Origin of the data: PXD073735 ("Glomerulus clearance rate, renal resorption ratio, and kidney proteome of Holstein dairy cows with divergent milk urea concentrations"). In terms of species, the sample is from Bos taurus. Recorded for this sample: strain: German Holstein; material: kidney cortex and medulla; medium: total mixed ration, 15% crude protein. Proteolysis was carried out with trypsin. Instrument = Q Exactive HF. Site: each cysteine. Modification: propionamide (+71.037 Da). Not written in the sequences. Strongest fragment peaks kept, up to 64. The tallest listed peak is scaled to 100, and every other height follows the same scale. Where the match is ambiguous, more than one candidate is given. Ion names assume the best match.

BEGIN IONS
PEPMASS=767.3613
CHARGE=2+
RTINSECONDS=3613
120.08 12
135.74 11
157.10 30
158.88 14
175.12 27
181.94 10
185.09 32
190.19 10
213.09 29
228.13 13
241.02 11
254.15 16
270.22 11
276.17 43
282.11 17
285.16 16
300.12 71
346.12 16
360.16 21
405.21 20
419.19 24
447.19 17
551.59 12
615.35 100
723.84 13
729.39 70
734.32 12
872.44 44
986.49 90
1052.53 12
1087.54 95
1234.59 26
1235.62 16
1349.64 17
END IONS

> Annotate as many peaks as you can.
175.12 is y1 +R, 276.17 is y2 +T, 405.21 is y3 +E, 615.35 is y5 +PL, 729.39 is y6 +N, 872.44 is y7 +E[Methyl], 986.49 is y8 +N, 1087.54 is y9 +T, 1349.64 is y11 +DF, 723.84 is y12^2 +P, 185.09 is b2 +SP, 300.12 is b3 +D, 447.19 is b4 +F, 282.11 is b3-H2O, 157.10 is a2, 419.19 is a4, 213.09 is int. PD, 360.16 is int. PDF, 120.08 is imm(F)

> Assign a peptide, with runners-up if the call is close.
SPDFTNE[Methyl]NPLETR - fairly confident, 90%

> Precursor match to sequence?
m/z (calc) = 767.3626; error = -1.7 ppm.

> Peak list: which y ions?
y1, y2, y3, y5, y6, y7, y8, y9, y11 and y12.